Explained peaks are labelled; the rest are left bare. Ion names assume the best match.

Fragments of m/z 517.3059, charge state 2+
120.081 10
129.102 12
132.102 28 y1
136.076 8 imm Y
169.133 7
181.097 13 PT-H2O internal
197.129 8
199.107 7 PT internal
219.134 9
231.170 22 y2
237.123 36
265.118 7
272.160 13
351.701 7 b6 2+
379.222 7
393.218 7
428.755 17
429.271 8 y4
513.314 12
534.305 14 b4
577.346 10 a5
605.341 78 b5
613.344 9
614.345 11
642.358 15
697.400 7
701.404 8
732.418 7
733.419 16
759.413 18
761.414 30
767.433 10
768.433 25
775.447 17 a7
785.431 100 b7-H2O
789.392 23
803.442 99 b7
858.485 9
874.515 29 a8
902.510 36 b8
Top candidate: TRYIAPTVL (99%)
Modifications: none | Formula: C48H80N12O13 | Matched intensity: 59% | Backbone bonds with an ion: 5 of 8 | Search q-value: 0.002 | Source protein: Aldehyde dehydrogenase family 3 member A2 (ALDH3A2, P51648) | Order not fixed by the main ion series: T1-I4

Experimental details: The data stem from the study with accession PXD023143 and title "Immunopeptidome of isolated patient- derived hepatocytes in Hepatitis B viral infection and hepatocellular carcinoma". Organism(s): Homo sapiens. Recorded for this sample: extract: HLA-I bound peptides (immunoprecipitation). Sample preparation did not include digestion with a protease. The fragmentation method was HCD, and the measurements were made on Orbitrap Fusion Lumos.